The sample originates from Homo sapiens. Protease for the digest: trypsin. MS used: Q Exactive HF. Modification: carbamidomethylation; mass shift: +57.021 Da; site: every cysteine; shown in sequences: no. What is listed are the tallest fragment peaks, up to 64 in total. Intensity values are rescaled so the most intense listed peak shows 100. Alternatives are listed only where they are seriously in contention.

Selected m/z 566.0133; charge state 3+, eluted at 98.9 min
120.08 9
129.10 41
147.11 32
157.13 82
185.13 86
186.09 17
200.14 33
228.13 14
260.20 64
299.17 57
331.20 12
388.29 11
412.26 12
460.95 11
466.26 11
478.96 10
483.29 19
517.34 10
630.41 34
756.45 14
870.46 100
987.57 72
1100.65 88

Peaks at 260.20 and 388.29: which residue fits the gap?
Gap 128.09: lysine (K), residue mass 128.09.

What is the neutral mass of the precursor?
Mass (neutral) 1695.018 Da, computed as (m/z − 1.00728) × 3.

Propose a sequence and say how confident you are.
IAIANIIDEIIEKLK
Certainty: confident

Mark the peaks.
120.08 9 ?
129.10 41 y1-H2O
147.11 32 y1
157.13 82 a2
185.13 86 b2
186.09 17 internal AN
200.14 33 internal NI-CO
228.13 14 internal NI
260.20 64 y2
299.17 57 internal IAN
331.20 12 ?
388.29 11 y3
412.26 12 internal IANI
460.95 11 ?
466.26 11 ?
478.96 10 ?
483.29 19 b5
517.34 10 y4
630.41 34 y5
756.45 14 y13++
870.46 100 ?
987.57 72 y8
1100.65 88 y9

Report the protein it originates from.
Apolipoprotein B-100 (APOB, P04114), residues 2196 to 2210.

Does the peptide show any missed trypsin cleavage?
The missed-cleavage count is 1, with no cut after K13.

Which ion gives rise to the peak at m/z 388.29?
m/z 388.29 is due to y3, that is, the last 3 residues (KLK), charge 1+.

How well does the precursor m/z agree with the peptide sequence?
From the calculated m/z, 566.0134, an error of -0.1 ppm follows.